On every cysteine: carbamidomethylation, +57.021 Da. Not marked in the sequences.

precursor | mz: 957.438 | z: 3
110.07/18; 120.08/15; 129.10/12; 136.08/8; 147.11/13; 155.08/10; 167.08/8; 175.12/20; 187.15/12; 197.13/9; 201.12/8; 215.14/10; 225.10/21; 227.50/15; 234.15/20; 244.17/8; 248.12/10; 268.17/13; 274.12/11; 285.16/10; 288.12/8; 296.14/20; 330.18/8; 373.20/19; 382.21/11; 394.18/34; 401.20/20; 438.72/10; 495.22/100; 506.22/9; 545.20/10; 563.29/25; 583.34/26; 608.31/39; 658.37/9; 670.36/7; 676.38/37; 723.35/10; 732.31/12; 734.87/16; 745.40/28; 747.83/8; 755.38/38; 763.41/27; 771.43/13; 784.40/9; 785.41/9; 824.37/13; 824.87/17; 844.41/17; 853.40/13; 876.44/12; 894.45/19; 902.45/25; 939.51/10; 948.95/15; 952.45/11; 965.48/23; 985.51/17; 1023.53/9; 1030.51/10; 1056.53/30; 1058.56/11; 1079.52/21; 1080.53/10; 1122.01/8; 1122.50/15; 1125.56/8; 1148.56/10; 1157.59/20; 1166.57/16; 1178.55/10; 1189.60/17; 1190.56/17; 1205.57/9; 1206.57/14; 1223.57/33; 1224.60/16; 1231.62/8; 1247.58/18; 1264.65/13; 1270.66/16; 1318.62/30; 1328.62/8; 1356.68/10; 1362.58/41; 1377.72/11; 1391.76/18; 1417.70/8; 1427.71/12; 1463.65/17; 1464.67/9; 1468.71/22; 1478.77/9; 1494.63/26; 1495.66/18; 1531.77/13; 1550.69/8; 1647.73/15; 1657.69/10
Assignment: HSAPGLLSMANSGPSTN[+0.9840]GCQFFITCSK - 99%
Modified residues: deamidation on N17 | Calculated mass: 2869.2833 Da | Share of listed intensity explained: 56% | Bonds covered: 22 of 26 | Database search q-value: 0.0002 | Protein: Peptidyl-prolyl cis-trans isomerase H (PPIH, Q0P5D0) | Protein positions: 104-130
Peak annotations: imm. H 110.07, imm. F 120.08, y1-H2O 129.10, y1 147.11, internal PG 155.08, internal IT-CO 187.15, internal IT-H2O 197.13, internal LS 201.12, internal IT 215.14, b2 225.10, y2 234.15, y4++ 248.12, internal PGL 268.17, b3 296.14, b8-H2O++ 373.20, b8++ 382.21, y3 394.18, b9-H2O++ 438.72, y4 495.22, b6 563.29, y5 608.31, b7-H2O 658.37, b7 676.38, y12++ 732.31, b8-H2O 745.40, y6 755.38, b8 763.41, y14++ 824.37, y14++ iso1 824.87, b9-H2O 876.44, b9 894.45, y7 902.45, b10 965.48, y8 1030.51, b11 1079.52, b12-H2O 1148.56, b12 1166.57, b13-H2O 1205.57, b13-NH3 1206.57, b13 1223.57, y10 1247.58, y11 1362.58, y12 1463.65, y13 1550.69, y14 1647.73

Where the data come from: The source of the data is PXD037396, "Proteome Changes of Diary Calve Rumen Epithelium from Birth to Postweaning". The origin of the sample is Bos taurus. Experimental condition: strain: Holstein; material: rumen epithelium. Digest: trypsin. MS/MS on Q Exactive HF, fragmentation by HCD.